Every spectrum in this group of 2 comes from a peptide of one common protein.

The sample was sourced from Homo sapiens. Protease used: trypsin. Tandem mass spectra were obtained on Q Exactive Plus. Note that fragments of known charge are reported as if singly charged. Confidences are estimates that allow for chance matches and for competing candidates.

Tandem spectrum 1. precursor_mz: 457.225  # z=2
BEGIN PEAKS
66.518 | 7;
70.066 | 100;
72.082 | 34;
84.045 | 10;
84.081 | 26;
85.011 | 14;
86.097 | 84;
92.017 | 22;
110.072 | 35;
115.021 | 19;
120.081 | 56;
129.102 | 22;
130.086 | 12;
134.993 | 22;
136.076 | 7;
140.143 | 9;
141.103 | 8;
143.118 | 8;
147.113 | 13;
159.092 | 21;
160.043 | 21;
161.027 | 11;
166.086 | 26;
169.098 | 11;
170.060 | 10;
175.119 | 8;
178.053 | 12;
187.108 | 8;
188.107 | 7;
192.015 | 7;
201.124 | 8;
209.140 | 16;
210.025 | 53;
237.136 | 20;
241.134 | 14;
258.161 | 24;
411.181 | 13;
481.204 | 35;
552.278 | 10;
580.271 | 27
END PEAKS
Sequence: HVEDVPAF
Estimated confidence: 0.95
Peak annotations: {"70.066": "imm(P)", "72.082": "imm(V)", "84.045": "imm(E-H2O)", "110.072": "imm(H)", "120.081": "imm(F)", "141.103": "int. PA-CO", "166.086": "y1", "169.098": "int. PA", "209.140": "a2", "237.136": "b2", "481.204": "b4", "552.278": "a5", "580.271": "b5"}

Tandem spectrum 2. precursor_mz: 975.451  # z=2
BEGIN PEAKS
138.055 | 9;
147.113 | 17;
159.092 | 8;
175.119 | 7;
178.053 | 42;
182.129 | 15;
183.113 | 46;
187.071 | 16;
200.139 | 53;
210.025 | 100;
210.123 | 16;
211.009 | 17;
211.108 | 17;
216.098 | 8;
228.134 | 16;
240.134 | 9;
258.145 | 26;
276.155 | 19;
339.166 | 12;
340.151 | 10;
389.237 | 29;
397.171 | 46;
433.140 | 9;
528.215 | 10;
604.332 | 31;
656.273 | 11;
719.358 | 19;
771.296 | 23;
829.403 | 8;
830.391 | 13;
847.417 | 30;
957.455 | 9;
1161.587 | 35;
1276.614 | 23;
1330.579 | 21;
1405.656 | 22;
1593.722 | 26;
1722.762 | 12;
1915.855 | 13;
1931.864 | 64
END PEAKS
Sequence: QVEGMEDWKQDSQLQ(deam)K
Estimated confidence: 0.99
Peak annotations: {"147.113": "y1", "159.092": "imm(W)", "187.071": "int. EG", "200.139": "a2", "210.123": "b2-H2O", "211.108": "b2-NH3", "216.098": "int. SQ", "228.134": "b2", "258.145": "y2-H2O", "276.155": "y2", "339.166": "b3-H2O", "340.151": "b3-NH3", "389.237": "y3", "397.171": "b4-NH3", "433.140": "int. GMED", "528.215": "b5-NH3", "604.332": "y5", "656.273": "b6-H2O", "719.358": "y6", "771.296": "b7-H2O", "829.403": "y7-H2O", "830.391": "y7-NH3", "847.417": "y7", "1161.587": "y9", "1276.614": "y10", "1405.656": "y11", "1593.722": "y13", "1722.762": "y14"}

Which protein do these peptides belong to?
Zinc-alpha-2-glycoprotein (AZGP1, P25311).

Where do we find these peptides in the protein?
HVEDVPAF (40-47), QVEGMEDWKQDSQLQK (76-91).

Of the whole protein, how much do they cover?
In residues: 24 of 298, or 8%.